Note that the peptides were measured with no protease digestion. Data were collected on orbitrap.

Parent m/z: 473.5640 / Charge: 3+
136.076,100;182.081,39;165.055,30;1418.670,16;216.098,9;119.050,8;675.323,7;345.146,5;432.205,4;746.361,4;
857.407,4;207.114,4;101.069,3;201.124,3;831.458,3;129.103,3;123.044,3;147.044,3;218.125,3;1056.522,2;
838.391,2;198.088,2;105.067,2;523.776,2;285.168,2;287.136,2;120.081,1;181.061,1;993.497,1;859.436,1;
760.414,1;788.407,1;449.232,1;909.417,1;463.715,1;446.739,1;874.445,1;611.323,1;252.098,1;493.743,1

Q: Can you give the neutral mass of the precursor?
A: 1417.670 Da, calculated as (m/z − 1.00728) × 3.

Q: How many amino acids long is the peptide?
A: Its length is 11 residues.

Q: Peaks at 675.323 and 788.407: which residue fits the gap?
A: A difference of 113.084 is observed; it matches leucine or isoleucine (L/I), residue mass 113.084.

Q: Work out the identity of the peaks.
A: [(182.08, "y1 +Y"), (345.15, "y2 +Y"), (285.17, "b2 +RQ"), (432.21, "b3 +M[Oxidation]"), (675.32, "b5 +KD"), (788.41, "b6 +I"), (611.32, "b5-CH4SO"), (493.74, "b8-NH3++"), (1056.52, "b9-H2O"), (760.41, "a6"), (1418.67, "prec"), (198.09, "internal SQ-H2O"), (201.12, "internal IS"), (216.10, "internal SQ"), (287.14, "internal SQA"), (136.08, "Y immonium")]

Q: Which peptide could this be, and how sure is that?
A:
- RQM[Oxidation]KDISQAYY | very high, 99%

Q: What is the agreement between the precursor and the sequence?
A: Theoretical m/z 473.5626; mass error +2.9 ppm.